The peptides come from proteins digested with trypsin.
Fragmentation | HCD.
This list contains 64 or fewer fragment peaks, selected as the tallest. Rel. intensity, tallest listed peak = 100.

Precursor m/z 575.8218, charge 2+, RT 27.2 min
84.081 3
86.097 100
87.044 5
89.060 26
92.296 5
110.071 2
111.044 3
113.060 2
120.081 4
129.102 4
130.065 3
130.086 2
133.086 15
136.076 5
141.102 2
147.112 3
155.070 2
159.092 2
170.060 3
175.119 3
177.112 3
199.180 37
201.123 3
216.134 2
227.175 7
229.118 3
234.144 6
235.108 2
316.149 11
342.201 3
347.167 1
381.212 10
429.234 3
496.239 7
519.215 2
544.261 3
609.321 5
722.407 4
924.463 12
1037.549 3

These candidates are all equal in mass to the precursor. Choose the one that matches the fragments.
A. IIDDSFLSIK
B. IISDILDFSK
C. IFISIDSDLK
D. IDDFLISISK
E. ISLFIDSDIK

IISDILDFSK (B). How many b and y ions match? 6 for A, 10 for B, 2 for C, 4 for D and 3 for E.

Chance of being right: 0.99
Interpreted peaks:
ion	m/z
y(1)	147.112
y(2)	234.144
y(3)	381.212
y(4)	496.239
y(5)	609.321
y(6)	722.407
y(8)	924.463
y(9)	1037.549
b(2)	227.175
b(4)	429.234
y(1)-H2O	129.102
y(1)-NH3	130.086
y(2)-H2O	216.134
a(2)	199.180
internal IS	201.123
internal DI	229.118
internal FS	235.108
internal ISD	316.149
internal DIL	342.201
immonium K-NH3	84.081
immonium L/I	86.097
immonium F	120.081